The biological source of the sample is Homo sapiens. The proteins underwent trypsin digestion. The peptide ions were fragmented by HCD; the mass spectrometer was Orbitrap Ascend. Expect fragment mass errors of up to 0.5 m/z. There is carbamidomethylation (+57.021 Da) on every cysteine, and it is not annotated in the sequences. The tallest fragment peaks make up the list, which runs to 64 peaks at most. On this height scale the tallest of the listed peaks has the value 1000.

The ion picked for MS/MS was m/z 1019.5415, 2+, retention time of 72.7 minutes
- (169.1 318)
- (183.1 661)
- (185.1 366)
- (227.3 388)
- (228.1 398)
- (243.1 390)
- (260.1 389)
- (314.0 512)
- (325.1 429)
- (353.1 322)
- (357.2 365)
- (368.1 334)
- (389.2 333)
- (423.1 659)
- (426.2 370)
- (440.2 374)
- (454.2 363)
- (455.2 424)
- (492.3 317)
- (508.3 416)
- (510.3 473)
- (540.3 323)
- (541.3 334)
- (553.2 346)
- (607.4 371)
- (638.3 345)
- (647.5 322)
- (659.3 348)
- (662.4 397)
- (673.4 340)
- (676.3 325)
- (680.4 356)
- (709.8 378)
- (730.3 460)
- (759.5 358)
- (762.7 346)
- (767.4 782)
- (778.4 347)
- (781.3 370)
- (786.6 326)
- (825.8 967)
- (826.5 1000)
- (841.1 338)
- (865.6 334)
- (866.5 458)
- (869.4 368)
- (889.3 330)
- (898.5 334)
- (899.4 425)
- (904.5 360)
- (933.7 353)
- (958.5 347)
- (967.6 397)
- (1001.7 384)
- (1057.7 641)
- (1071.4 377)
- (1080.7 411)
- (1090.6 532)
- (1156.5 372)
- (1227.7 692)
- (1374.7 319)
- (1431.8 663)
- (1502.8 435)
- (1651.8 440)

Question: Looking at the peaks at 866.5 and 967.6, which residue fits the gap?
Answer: The observed gap, 101.1, agrees with the residue mass of threonine (T), 101.0.

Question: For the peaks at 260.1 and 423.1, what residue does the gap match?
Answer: A residue mass of 163.1, that of tyrosine (Y), matches the observed gap of 163.0.

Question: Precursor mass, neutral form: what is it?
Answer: In daltons, 2037.068, from (m/z − 1.00728) × 2.

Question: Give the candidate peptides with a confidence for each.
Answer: VCYIAGFFLTVSPESVLK[+8.0142] (near certain)

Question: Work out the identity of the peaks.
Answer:
260.1	b2
423.1	b3
454.2	y4
607.4	b5
680.4	y6
767.4	y7
866.5	y8
958.5	b8
967.6	y9
1080.7	y10
1227.7	y11
1374.7	y12
1431.8	y13
1502.8	y14

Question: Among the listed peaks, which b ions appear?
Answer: b2, b3, b5 and b8.

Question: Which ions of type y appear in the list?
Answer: y4, y6, y7, y8, y9, y10, y11, y12, y13 and y14.

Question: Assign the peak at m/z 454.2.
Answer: The ion y4 gives the peak at m/z 454.2; it corresponds to the last 4 residues (SVLK), charge 1+.